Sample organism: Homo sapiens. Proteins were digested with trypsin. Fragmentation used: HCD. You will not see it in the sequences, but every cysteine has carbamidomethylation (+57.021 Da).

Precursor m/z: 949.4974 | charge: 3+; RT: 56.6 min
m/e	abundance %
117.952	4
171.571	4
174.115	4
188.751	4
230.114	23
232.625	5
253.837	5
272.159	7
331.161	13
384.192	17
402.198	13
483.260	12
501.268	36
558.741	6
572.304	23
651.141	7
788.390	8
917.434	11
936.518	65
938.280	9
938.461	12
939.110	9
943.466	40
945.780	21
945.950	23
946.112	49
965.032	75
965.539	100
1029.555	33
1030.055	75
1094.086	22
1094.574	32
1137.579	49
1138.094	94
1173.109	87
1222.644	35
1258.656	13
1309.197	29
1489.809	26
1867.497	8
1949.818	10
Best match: TQTAVASEEGPATLPEAEALLAQHAALR isolated at M+1 90%
Modifications: none | Share of listed intensity explained: 57% | Bond coverage: 9 of 27 | Source protein: Spectrin beta chain, non-erythrocytic 2 (SPTBN2, O15020)
Fragment matches: b(2) (230.114), int TAV (272.159), b(3) (331.161), b(4)-H2O (384.192), b(4) (402.198), b(5)-H2O (483.260), b(5) (501.268), b(6) (572.304), y(18)++ (936.518), y(19)++ (965.032), y(19)++ isotope (965.539), y(20)++ (1029.555), y(20)++ isotope (1030.055), y(23)++ (1173.109), y(24)++ (1222.644), y(14) (1489.809)